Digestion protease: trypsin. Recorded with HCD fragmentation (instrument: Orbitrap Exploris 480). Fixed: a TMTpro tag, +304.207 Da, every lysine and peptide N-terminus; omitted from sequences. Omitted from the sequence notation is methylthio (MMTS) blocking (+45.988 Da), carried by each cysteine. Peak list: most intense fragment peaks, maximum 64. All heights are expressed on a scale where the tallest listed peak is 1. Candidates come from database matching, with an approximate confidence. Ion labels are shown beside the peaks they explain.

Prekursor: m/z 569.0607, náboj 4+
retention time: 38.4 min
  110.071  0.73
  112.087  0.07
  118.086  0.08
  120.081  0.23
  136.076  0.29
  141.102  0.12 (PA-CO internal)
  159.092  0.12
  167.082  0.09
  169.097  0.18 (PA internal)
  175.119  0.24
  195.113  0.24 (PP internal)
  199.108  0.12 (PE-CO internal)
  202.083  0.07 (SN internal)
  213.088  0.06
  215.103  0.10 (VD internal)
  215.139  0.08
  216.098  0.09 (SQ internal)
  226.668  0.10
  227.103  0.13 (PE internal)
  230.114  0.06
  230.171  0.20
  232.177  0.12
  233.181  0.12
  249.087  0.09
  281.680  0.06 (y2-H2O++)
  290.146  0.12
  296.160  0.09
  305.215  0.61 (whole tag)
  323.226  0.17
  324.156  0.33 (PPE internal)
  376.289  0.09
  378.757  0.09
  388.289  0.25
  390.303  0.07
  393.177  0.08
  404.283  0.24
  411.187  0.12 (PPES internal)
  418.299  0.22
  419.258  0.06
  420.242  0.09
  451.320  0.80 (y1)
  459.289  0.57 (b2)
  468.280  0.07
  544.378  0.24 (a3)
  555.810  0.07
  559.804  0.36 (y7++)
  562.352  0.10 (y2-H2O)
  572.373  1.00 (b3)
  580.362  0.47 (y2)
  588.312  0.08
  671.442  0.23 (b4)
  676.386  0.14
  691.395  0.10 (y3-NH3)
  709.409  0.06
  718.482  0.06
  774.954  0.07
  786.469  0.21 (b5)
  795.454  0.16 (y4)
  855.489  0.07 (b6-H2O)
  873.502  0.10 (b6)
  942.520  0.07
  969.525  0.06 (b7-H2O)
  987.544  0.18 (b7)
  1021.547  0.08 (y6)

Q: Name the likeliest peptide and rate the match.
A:
* PGLVDSNPAPPESQEK (0.99)

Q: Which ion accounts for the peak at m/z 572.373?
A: m/z: 572.373 | Ion: b3 | Description: the first 3 residues (PGL), charge 1+